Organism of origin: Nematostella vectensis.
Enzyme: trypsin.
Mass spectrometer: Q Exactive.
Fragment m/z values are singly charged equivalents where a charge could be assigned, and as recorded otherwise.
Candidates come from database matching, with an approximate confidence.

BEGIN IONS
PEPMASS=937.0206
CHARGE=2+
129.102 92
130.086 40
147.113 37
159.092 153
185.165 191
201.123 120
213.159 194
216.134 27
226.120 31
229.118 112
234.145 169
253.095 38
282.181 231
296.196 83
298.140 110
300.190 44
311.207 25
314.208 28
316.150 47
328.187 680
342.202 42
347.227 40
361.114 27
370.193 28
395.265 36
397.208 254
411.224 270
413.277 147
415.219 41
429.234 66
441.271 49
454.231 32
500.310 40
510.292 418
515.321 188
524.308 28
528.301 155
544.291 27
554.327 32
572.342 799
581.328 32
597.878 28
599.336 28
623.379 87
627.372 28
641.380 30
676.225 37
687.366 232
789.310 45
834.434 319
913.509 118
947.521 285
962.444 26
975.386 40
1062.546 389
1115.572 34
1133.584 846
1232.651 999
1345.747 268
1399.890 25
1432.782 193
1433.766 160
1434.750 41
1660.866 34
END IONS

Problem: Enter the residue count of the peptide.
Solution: 18 amino acid residues.

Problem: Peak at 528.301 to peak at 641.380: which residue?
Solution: The distance between the peaks is 113.079, which fits the residue mass of leucine or isoleucine (L/I), 113.084.

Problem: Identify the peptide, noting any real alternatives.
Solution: VLDLSIVADLFDGPALSK [99%]

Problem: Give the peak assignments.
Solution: 129.10 (y1-H2O); 130.09 (y1-NH3); 147.11 (y1); 185.17 (a2); 201.12 (internal-LS); 213.16 (b2); 216.13 (y2-H2O); 226.12 (internal-GPA); 229.12 (internal-LD); 234.15 (y2); 282.18 (internal-PAL); 296.20 (internal-LSI-H2O); 298.14 (internal-DLS-H2O); 300.19 (a3); 314.21 (internal-LSI); 316.15 (internal-DLS); 328.19 (b3); 342.20 (internal-LDL); 347.23 (y3); 413.28 (a4); 429.23 (internal-LDLS); 441.27 (b4); 500.31 (a5); 510.29 (b5-H2O); 515.32 (y5); 528.30 (b5); 554.33 (y6-H2O); 572.34 (y6); 623.38 (b6-H2O); 641.38 (b6); 687.37 (y7); 834.43 (y8); 947.52 (y9); 1062.55 (y10); 1115.57 (y11-H2O); 1133.58 (y11); 1232.65 (y12); 1345.75 (y13); 1432.78 (y14); 1660.87 (y16)

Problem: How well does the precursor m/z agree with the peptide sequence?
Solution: Calculated m/z 937.0195 implies an error of +1.2 ppm.

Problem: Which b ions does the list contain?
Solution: b2, b3, b4, b5 and b6.

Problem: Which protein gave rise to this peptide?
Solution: Fumarylacetoacetase (NEMVEDRAFT_v1g241460, A7RY01), residues 40 to 57.

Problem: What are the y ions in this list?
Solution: y1, y2, y3, y5, y6, y7, y8, y9, y10, y11, y12, y13, y14 and y16.